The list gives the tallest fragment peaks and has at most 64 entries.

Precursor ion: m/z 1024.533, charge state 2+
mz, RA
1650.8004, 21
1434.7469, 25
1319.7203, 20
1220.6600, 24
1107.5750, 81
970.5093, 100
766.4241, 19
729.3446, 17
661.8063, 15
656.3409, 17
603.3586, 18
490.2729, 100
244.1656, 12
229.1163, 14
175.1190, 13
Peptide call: VALNSEDVLHGFYIPAFR
Reliability: very strong
Other possibilities: n/a
Elemental formula: C96H142N24O26
Theoretical neutral mass: 2047.0527 Da
Explained intensity: 88%
Backbone bonds with an ion: 10 of 17
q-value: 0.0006
Neutral mass: 2047.051 Da
Fragment annotation: 175.1190 = y_1, 490.2729 = y_4, 603.3586 = y_5, 729.3446 = b_7, 766.4241 = y_6, 970.5093 = y_8, 1107.5750 = y_9, 1220.6600 = y_10, 1319.7203 = y_11, 1434.7469 = y_12, 1650.8004 = y_14

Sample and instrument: The sample was digested using trypsin. Tandem mass spectra were obtained on Q Exactive HF.